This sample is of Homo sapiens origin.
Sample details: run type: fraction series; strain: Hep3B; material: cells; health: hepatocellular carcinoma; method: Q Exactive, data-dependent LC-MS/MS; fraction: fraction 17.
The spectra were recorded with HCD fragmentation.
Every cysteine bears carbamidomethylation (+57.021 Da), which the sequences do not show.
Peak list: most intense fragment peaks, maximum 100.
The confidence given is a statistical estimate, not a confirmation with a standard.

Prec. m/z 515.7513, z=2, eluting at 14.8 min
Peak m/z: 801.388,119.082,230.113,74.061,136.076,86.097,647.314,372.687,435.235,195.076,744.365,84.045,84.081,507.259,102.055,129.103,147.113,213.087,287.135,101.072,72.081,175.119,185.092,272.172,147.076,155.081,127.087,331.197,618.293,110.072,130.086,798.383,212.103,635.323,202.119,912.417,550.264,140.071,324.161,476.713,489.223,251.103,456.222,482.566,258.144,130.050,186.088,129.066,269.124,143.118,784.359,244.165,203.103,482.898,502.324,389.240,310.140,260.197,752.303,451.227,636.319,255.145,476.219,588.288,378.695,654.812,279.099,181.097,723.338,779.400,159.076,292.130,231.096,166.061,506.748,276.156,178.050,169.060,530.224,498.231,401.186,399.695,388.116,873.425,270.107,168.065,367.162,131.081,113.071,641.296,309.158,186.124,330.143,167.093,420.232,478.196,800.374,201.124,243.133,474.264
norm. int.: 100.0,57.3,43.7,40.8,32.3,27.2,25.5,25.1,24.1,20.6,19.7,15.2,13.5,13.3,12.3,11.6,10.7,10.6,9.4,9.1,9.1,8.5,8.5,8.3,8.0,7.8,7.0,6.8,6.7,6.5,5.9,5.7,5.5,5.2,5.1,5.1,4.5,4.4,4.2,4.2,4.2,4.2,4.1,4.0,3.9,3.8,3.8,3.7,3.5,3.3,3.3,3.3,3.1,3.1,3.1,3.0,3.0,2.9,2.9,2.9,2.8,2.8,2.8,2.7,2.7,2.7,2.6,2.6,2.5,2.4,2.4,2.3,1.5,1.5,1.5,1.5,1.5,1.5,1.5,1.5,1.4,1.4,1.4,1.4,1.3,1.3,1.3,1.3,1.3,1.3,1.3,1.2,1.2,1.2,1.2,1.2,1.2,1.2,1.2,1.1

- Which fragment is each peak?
  a(1) 74.061, immonium Q-NH3 84.045, immonium Q 101.072, internal-GP-CO 127.087, immonium Y 136.076, internal-GP 155.081, y(1) 175.119, internal-QG 186.088, a(2) 202.119, b(2)-H2O 212.103, b(2)-NH3 213.087, b(2) 230.113, internal-DY-CO 251.103, y(2)-NH3 255.145, b(3)-H2O 269.124, b(3)-NH3 270.107, y(2) 272.172, internal-DY 279.099, b(3) 287.135, internal-PPD 310.140, y(5)++ 324.161, b(4)-NH3 367.162, y(6)++ 372.687, y(3) 435.235, y(8)-H2O++ 456.222, precursor-H2O++ 506.748, y(4) 550.264, y(5) 647.314, y(6) 744.365, y(7)-NH3 784.359, y(7) 801.388, y(8)-NH3 912.417

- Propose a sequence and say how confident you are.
  TQGPPDYPR
ID confidence: 0.99
Other candidates: nothing close

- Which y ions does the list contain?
  y1, y2, y3, y4, y5, y6 and y7.